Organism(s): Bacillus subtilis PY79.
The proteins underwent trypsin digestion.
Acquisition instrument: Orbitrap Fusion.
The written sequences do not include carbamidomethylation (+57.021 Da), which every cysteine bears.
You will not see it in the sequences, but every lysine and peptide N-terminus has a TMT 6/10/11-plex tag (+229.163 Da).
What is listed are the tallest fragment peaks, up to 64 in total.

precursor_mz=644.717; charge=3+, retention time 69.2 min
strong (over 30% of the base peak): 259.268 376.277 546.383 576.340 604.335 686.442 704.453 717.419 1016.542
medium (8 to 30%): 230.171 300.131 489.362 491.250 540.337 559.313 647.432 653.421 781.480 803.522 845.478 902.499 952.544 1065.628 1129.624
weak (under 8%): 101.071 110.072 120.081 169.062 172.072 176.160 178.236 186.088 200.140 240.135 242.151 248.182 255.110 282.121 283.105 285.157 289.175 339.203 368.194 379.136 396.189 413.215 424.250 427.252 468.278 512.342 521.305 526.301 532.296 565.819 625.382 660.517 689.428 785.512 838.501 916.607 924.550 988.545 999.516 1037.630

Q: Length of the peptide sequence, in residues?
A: Its length is 14 residues.

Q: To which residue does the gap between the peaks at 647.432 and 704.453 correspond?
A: The observed gap, 57.021, agrees with the residue mass of glycine (G), 57.021.

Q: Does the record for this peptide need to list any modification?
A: Yes, namely oxidation on M1.

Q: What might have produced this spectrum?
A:
* M[Oxidation]NIIQGNLVGTGLK (99%)

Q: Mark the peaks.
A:
m/z 704.453: y5
m/z 717.419: b4
m/z 604.335: b3
m/z 1016.542: b7
m/z 376.277: y1
m/z 576.340: a3
m/z 546.383: y3
m/z 686.442: y5-18
m/z 803.522: y6
m/z 952.544: b7-64
m/z 902.499: b6
m/z 845.478: b5
m/z 1129.624: b8
m/z 1065.628: b8-64
m/z 653.421: b4-64
m/z 230.171: whole tag
m/z 489.362: y2
m/z 491.250: b2
m/z 647.432: y4
m/z 540.337: b3-64
m/z 781.480: b5-64
m/z 300.131: int QGN
m/z 785.512: y6-18
m/z 838.501: b6-64
m/z 689.428: a4
m/z 285.157: int GNL
m/z 172.072: int GN
m/z 101.071: immonium Q
m/z 242.151: int IQ
m/z 186.088: int QG
m/z 988.545: a7
m/z 413.215: int IQGN
m/z 427.252: b2-64
m/z 916.607: y7
m/z 999.516: b7-17